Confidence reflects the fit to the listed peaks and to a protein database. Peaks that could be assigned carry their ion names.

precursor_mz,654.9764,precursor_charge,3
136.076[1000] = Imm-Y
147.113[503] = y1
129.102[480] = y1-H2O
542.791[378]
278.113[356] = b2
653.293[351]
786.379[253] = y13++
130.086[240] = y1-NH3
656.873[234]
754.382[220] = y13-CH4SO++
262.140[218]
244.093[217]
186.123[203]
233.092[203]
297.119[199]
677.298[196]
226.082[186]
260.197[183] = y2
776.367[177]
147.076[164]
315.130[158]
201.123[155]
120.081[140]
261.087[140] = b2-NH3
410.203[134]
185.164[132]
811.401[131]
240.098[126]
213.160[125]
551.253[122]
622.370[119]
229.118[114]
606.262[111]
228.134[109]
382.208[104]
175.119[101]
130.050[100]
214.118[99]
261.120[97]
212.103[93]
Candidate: YNNPAM[Oxidation]LHNIDQEM[Oxidation]LK
Confidence in the match: good, 90%
Modifications: oxidation on M6 and oxidation on M14
Error: +5.0 ppm
Explained intensity: 40%
Backbone bonds with an ion: 4 of 15
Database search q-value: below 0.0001
From protein: COP9 signalosome complex subunit 3 (COPS3, Q9UNS2)
Location: 367-382
Observed mass: 1961.907 Da
Residues the ladder does not order: Y1-N2, P4-M14

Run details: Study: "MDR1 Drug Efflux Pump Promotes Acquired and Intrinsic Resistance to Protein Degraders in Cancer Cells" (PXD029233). This sample is of Homo sapiens origin. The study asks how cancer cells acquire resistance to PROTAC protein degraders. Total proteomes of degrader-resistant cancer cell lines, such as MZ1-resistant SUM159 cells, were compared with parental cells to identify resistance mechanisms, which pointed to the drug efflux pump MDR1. Sample conditions: strain: SUM159; material: cancer cells; resistance: MZ1-resistant; extract: total proteome. Enzyme used for proteolysis: trypsin. Ion dissociation was performed by HCD.